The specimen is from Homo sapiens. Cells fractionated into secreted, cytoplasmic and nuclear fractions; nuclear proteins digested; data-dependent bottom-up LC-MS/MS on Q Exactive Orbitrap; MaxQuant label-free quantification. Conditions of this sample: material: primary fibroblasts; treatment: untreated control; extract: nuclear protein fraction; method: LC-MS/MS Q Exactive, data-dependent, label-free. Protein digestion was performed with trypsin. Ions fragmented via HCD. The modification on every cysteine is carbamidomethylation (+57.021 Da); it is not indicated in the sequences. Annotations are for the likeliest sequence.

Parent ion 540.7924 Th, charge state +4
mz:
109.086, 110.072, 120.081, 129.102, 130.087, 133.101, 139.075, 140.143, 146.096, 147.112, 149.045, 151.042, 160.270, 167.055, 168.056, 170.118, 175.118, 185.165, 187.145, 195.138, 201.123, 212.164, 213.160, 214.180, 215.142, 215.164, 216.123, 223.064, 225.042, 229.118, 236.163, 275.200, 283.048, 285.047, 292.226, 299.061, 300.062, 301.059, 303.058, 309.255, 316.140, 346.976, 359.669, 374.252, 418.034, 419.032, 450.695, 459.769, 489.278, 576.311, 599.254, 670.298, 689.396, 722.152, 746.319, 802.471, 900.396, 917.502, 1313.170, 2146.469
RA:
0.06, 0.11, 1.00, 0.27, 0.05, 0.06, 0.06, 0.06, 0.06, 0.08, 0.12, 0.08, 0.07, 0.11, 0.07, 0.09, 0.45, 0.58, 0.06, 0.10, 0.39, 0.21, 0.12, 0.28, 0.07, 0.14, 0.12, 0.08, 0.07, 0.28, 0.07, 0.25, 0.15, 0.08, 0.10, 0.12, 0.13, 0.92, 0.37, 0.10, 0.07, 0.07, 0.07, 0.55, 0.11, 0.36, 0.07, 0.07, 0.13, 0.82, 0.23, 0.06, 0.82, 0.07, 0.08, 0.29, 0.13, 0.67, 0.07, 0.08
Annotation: 110.07 -> imm. H | 120.08 -> imm. F | 175.12 -> y1 | 185.17 -> int. LV-CO | 201.12 -> int. LS | 213.16 -> int. LV | 229.12 -> int. ID | 374.25 -> y3 | 450.70 -> b8-H2O^2 | 489.28 -> y4 | 576.31 -> y5 | 599.25 -> b5 | 689.40 -> y6 | 746.32 -> b6 | 802.47 -> y7 | 900.40 -> b8-H2O | 917.50 -> y8
What it could be:
- FNAHEFATLVIDILSDAKR, 0.99
PTMs: none
Monoisotopic mass: 2159.1375 Da
Organism: Homo sapiens
Precursor neutral mass: 2159.140 Da